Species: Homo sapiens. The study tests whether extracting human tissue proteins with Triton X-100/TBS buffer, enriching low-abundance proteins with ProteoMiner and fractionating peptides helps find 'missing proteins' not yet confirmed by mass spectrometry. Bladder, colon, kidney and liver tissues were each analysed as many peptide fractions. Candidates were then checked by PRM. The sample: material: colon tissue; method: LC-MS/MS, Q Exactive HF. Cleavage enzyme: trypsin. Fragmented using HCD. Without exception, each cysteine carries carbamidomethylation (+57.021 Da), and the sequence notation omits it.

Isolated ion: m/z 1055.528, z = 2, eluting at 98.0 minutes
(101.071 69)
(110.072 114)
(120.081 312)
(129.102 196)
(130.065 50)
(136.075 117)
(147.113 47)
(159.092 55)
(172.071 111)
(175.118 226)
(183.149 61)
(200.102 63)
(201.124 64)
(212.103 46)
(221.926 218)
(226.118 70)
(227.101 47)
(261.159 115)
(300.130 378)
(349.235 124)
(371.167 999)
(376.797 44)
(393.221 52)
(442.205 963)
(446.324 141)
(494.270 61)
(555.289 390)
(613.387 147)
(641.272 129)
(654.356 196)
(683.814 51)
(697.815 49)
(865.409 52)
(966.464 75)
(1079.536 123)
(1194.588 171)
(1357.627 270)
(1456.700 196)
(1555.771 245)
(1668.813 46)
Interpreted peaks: 101.071 is Q immonium | 120.081 is F immonium | 136.075 is Y immonium | 172.071 is b2+ | 175.118 is y1+ | 200.102 is int. AQ | 300.130 is b3+ | 371.167 is b4+ | 393.221 is y3+ | 442.205 is b5+ | 494.270 is y4+ | 555.289 is b6+ | 654.356 is b7+ | 865.409 is y7+ | 966.464 is y8+ | 1079.536 is y9+ | 1194.588 is y10+ | 1357.627 is y11+ | 1456.700 is y12+ | 1555.771 is y13+
Best match: (+43.01)-GAQAAIVVYDITNQETFAR
Est. probability: 0.99
Monoisotopic mass: 2109.0491 Da | Explained intensity: 74% | Backbone bonds with an ion: 14 of 18 | Protein match: Ras-related protein Rab-5B (RAB5B, P61020) | Protein positions: 92-110 | Organism: Homo sapiens | Neutral mass: 2109.041 Da | Order not fixed by the main ion series: G1-A2, N13-E15, F17-A18